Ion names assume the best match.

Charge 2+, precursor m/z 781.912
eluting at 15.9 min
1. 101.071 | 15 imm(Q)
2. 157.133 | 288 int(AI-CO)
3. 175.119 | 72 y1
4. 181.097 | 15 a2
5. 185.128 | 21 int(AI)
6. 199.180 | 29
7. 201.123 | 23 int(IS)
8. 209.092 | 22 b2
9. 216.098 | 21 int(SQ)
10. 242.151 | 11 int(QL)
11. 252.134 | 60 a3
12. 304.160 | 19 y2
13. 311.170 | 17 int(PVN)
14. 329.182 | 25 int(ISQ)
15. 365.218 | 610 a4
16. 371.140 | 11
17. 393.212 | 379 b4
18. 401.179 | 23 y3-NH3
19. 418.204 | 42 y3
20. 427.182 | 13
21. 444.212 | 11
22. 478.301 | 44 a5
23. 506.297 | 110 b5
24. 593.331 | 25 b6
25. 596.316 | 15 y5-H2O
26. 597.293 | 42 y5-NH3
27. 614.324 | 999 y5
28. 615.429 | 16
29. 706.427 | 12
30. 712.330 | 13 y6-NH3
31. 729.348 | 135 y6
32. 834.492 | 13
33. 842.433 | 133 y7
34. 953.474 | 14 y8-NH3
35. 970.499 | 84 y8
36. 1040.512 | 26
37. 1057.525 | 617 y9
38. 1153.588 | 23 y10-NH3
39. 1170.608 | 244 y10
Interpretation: [Gln->pyro-Glu]-QPAIISQLDPVNER
Posterior probability: 0.99
Modified residues: cyclisation to pyroglutamate on the N-terminus; Formula: C68H111N19O23; Share of listed intensity explained: 97%; Cleavages seen: 10 of 13; Measured neutral mass: 1561.809 Da

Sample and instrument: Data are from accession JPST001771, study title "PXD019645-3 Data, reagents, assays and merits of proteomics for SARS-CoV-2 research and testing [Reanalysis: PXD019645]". Recorded for this sample: material: cells. The protease used was trypsin. Acquisition was done on Orbitrap Fusion Lumos.